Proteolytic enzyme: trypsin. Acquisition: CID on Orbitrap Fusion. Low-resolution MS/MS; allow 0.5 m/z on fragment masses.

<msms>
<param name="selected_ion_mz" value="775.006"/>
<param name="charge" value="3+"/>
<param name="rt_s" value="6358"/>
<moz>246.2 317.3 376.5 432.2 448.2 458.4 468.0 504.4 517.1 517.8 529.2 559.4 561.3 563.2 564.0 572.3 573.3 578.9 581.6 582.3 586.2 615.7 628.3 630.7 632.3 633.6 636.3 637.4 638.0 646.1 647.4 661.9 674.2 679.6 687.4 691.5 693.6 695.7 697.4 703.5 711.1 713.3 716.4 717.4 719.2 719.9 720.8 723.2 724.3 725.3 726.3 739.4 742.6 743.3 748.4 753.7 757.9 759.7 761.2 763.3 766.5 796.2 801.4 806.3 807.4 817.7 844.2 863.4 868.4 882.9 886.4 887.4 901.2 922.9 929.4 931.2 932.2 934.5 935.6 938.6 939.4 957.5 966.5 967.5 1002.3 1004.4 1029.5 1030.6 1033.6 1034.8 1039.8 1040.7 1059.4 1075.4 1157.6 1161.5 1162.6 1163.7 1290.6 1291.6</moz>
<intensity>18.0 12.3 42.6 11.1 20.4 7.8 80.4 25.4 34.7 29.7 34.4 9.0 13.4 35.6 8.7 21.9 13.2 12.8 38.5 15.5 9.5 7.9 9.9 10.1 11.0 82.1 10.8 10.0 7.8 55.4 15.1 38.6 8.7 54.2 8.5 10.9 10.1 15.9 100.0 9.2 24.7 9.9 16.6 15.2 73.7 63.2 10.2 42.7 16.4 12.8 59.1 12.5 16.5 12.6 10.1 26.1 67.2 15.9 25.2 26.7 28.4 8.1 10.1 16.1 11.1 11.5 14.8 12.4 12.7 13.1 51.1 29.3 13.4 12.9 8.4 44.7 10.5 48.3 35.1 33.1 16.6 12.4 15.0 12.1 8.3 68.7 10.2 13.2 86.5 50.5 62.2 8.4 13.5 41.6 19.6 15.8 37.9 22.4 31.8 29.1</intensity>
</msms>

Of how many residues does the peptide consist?
18 residues in total.

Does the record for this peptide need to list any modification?
Yes, it has a TMT 6/10/11-plex tag on the N-terminus, carbamidomethylation on C5, oxidation on M11 and carbamidomethylation on C13.

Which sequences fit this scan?
1. [+229.1629]-DTSLC[+57.0215]GAVEQM[+15.9949]YC[+57.0215]DMAAR 99%

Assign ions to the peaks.
y2 (246.2), y3 (317.3), y4 (448.2), y5 (563.2), y6 (723.2), y7 (886.4), y9 (1161.5), y11^2+ (695.7), y13^2+ (759.7), y16^2+ (939.4), b5 (806.3), b6 (863.4), b7 (934.5), b9 (1162.6), b11^2+ (719.2), b14^2+ (938.6), b15^2+ (1004.4), b16^2+ (1039.8), b17^2+ (1075.4), y7-H2O (868.4), b16-H2O^2+ (1030.6), y9^2+ or b9^2+ (581.6), b10^2+ or y10^2+ (646.1), b8 or y8 (1033.6), y10 or b10 (1290.6), y5 isotope (564.0), y6 isotope (724.3), y7 isotope (887.4), b7 isotope (935.6), b9 isotope (1163.7)

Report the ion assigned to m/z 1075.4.
The ion b17^2+ accounts for m/z 1075.4: the first 17 residues (DTSLCGAVEQMYCDMAA), charge 2+.

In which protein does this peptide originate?
60S ribosomal protein L18a (PAPYR_6973, A0ABQ8UL49), residues 94 to 111.

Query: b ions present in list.
b5, b6, b7, b9, b11, b14, b15, b16 and b17.